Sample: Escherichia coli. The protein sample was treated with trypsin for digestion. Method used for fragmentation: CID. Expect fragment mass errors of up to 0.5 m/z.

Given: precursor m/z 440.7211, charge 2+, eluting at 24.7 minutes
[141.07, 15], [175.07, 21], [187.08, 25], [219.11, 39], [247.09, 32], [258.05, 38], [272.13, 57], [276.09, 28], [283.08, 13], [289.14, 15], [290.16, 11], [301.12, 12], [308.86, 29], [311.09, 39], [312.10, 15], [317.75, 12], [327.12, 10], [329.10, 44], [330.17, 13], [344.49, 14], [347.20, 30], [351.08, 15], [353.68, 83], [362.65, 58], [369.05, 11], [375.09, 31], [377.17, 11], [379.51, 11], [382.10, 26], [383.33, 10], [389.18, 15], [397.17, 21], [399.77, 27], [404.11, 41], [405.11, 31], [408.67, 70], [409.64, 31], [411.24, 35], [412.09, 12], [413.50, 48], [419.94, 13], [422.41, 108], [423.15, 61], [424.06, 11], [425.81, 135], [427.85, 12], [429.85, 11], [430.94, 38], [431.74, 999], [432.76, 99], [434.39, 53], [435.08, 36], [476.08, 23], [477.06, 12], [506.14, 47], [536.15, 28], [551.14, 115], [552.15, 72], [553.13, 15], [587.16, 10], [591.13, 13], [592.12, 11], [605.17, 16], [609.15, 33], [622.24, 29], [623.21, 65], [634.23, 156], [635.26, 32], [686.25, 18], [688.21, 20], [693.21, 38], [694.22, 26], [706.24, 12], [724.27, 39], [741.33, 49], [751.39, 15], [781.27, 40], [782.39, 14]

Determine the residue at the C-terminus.
Arginine (R).

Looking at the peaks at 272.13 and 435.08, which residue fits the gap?
The residue mass of tyrosine (Y) is 163.06, which matches the gap of 162.95.

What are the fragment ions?
175.07 → y1
272.13 → y2
435.08 → y3
506.14 → y4
634.23 → y5
247.09 → b2
375.09 → b3
609.15 → b5
219.11 → a2
347.20 → a3
431.74 → precursor-H2O 2+
635.26 → y5 isotope

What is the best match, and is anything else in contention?
M[Oxidation]VQAYPR, probability 95%

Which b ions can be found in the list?
b2, b3 and b5.

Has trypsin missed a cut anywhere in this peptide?
None were missed.